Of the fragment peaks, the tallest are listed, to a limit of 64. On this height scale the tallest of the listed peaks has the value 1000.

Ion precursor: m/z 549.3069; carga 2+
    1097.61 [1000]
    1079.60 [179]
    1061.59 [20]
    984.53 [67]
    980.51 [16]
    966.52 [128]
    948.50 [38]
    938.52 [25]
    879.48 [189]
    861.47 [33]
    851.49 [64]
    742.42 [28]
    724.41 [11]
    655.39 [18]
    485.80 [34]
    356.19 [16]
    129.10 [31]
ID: REKQLSHSL
Assignment confidence: high, 99%
Other possibilities: -
PTMs: none | Monoisotopic mass: 1096.5989 Da | Mass error: +0.3 ppm | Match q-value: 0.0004 | Neutral mass: 1096.599 Da | Residues the ladder does not order: R1-L5
Marked peaks: 1097.61 precursor+, 879.48 b7+, 966.52 b8+, 851.49 a7+, 948.50 b8-H2O+, 861.47 b7-H2O+, 742.42 b6+, 938.52 a8+, 655.39 b5+, 356.19 y3+, 724.41 b6-H2O+

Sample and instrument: The material is from Homo sapiens. The peptides under study were measured in the absence of a protease digestion step. Instrument of acquisition: Q Exactive HF.